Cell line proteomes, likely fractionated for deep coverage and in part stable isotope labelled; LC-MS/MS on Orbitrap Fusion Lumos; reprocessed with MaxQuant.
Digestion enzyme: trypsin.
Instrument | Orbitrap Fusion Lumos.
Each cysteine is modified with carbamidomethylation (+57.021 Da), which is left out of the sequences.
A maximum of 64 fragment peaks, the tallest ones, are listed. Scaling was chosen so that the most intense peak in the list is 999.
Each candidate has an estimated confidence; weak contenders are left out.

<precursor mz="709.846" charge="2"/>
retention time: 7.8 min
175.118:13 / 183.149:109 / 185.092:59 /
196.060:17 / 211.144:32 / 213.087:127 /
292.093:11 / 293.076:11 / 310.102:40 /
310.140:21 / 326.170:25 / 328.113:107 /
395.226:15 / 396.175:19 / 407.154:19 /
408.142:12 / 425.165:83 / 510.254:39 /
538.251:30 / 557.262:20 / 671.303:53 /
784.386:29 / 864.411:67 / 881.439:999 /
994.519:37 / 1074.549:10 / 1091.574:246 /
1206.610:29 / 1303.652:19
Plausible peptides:
* DPDPIPLNHNMR, toss-up, 60%
* DPDPLPLNHNMR, long shot, 35%
Peak identities (best match):
175.118:13 = y1 / 183.149:109 = internal PI-CO / 185.092:59 = a2 /
196.060:17 = ? / 211.144:32 = internal PI / 213.087:127 = b2 /
292.093:11 = ? / 293.076:11 = ? / 310.102:40 = b3-H2O /
310.140:21 = internal PDP / 326.170:25 = internal DPI / 328.113:107 = b3 /
395.226:15 = ? / 396.175:19 = ? / 407.154:19 = b4-H2O /
408.142:12 = ? / 425.165:83 = b4 / 510.254:39 = a5 /
538.251:30 = b5 / 557.262:20 = y4 / 671.303:53 = y5 /
784.386:29 = y6 / 864.411:67 = y7-NH3 / 881.439:999 = y7 /
994.519:37 = y8 / 1074.549:10 = y9-NH3 / 1091.574:246 = y9 /
1206.610:29 = y10 / 1303.652:19 = y11